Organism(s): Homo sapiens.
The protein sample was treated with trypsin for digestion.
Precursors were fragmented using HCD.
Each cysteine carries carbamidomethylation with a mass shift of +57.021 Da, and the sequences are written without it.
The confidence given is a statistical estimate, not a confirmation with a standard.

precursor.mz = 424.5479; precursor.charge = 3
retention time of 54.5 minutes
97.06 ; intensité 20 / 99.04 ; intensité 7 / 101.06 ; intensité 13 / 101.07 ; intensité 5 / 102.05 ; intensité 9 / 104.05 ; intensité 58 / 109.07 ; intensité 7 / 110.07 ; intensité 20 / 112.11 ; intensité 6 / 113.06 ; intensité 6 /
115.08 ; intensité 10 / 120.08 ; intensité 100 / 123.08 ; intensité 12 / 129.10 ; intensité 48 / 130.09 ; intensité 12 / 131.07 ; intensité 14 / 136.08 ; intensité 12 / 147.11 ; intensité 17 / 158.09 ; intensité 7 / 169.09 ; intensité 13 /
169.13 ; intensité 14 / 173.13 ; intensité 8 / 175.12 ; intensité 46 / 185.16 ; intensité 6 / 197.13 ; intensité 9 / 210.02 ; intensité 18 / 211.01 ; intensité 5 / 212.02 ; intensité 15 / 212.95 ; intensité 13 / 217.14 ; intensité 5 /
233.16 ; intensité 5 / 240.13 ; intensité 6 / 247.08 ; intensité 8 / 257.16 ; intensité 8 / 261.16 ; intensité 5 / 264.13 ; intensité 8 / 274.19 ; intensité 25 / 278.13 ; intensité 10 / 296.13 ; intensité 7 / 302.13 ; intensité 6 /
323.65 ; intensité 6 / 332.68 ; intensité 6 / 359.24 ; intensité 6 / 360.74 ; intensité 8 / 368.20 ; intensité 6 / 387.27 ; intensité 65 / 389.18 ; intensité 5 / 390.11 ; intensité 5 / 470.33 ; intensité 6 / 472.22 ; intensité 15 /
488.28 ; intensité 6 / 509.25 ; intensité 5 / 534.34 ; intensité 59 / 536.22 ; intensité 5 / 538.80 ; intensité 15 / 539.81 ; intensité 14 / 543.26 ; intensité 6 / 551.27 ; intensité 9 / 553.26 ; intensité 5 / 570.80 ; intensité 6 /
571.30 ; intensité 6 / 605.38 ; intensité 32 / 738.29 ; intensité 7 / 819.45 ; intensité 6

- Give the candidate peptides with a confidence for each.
  - MKEM(+15.99)MAFLVR (high)
- MKEMM(+15.99)AFLVR (very low)

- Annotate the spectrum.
  120.08 (imm(F)) | 387.27 (y3) | 534.34 (y4) | 104.05 (imm(M)) | 175.12 (y1) | 605.38 (y5) | 274.19 (y2) | 472.22 (b4-CH4SO) | 538.80 (y9-CH4SO++) | 102.05 (imm(E)) | 257.16 (y2-NH3) | 158.09 (y1-NH3) | 738.29 (b6) | 819.45 (y7-CH4SO) | 571.30 (y9++ 13C) | 570.80 (y9++) | 233.16 (int(FL-CO)) | 536.22 (b4) | 389.18 (b3) | 261.16 (int(FL))

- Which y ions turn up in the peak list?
  y1, y2, y3, y4, y5 and y9.

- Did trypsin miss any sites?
  Number missed: 1, directly after K2.